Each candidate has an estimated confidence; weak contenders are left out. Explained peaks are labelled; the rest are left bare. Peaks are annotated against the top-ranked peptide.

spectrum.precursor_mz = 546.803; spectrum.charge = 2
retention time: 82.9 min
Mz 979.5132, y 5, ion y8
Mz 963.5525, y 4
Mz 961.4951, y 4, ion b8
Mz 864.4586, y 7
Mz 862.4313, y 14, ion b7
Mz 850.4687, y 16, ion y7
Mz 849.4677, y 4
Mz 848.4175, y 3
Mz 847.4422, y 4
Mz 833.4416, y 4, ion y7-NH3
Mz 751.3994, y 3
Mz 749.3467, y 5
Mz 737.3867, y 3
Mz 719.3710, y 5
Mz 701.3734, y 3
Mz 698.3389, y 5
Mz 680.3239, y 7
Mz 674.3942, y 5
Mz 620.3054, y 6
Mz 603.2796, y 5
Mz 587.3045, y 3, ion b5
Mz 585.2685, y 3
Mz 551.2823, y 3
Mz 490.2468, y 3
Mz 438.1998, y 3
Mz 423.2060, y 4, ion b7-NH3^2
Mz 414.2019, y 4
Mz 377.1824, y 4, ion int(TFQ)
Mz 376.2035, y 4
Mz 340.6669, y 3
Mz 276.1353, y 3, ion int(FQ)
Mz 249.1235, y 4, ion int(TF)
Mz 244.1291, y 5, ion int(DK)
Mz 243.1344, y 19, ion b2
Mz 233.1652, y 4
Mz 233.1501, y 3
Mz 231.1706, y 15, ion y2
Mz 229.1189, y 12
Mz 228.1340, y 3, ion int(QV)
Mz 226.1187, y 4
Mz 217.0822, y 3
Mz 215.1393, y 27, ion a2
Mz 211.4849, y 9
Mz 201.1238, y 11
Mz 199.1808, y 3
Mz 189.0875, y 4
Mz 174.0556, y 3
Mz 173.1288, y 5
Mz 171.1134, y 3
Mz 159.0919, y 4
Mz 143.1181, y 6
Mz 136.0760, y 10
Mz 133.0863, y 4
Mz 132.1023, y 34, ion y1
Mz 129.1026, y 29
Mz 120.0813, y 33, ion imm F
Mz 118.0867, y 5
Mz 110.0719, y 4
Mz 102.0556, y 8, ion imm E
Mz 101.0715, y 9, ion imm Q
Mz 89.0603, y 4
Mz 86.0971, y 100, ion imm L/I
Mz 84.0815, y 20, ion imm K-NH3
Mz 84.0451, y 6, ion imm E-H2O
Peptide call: IEDKTFQVL (98%)
Modified residues: none; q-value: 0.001; Measured neutral mass: 1091.591 Da

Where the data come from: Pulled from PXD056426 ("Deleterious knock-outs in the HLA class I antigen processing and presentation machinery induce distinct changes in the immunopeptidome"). The sample was sourced from Homo sapiens. Sample conditions: strain: HAP1; material: cultured cells; extract: HLA class I immunopeptides (W6/32 immunoprecipitation). The peptides went into the measurement without being digested by a protease. Note that the data were acquired on Q Exactive HF with HCD fragmentation.